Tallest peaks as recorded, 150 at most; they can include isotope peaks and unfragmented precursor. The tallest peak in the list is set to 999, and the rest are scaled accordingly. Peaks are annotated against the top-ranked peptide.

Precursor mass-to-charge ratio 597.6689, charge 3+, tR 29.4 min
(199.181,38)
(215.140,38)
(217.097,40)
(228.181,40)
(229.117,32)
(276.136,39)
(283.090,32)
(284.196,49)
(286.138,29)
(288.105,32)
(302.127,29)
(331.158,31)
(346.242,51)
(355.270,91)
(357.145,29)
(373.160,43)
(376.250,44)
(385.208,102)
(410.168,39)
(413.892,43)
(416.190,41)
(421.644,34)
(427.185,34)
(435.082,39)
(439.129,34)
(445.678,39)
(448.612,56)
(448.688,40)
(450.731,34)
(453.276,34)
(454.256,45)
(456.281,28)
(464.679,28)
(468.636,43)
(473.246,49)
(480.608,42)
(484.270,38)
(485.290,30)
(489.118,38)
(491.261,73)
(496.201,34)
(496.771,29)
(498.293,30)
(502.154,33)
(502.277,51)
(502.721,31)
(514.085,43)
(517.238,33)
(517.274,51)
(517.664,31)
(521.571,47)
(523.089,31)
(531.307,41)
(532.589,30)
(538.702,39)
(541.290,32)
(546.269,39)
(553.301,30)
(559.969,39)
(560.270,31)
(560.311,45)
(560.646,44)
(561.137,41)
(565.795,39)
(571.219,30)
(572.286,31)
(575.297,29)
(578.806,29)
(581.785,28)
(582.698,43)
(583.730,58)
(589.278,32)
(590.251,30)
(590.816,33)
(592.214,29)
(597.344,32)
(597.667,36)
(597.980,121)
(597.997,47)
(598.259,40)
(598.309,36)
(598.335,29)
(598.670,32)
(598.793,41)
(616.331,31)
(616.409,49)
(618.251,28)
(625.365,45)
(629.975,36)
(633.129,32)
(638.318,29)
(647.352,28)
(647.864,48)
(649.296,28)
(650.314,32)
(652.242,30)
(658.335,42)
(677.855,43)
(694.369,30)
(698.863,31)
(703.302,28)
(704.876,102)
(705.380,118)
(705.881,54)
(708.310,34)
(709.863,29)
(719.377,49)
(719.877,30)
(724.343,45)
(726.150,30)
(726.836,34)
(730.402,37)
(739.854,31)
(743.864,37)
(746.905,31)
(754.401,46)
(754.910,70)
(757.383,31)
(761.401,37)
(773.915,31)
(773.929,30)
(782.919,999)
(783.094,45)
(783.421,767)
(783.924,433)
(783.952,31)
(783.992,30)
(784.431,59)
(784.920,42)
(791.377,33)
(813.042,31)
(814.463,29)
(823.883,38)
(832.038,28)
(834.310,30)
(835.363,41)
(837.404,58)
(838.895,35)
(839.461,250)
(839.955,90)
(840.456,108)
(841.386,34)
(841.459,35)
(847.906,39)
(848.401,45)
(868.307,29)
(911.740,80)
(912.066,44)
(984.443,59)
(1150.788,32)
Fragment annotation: 346.242 y3+; 454.256 y7++; 541.290 y9++; 590.816 y10++; 647.352 y11++; 704.876 y12++; 754.401 y13++; 782.919 y14++; 839.461 y15++; 284.196 b3+; 498.293 b5+; 773.915 y14-H2O++; 199.181 a2+; 597.667 precursor+++; 385.208 internal-IGVD; 597.997 precursor+++ M+1; 598.335 precursor+++ M+2; 598.670 precursor+++ M+3; 705.380 y12++ M+1; 705.881 y12++ M+2; 783.421 y14++ M+1; 783.924 y14++ M+2; 784.431 y14++ M+3
Sequences that fit:
#1 IIGVDLVSSRFEEAKK (99%)
Modifications: none
Molecular formula: C80H135N21O25
Calculated mass: 1789.9938 Da
Precursor error: -5.0 ppm
Explained intensity: 41%
Bond coverage: 9 of 15
Observed mass: 1789.985 Da

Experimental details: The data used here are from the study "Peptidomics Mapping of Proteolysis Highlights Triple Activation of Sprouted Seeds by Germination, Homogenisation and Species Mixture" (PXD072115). Run on timsTOF Pro.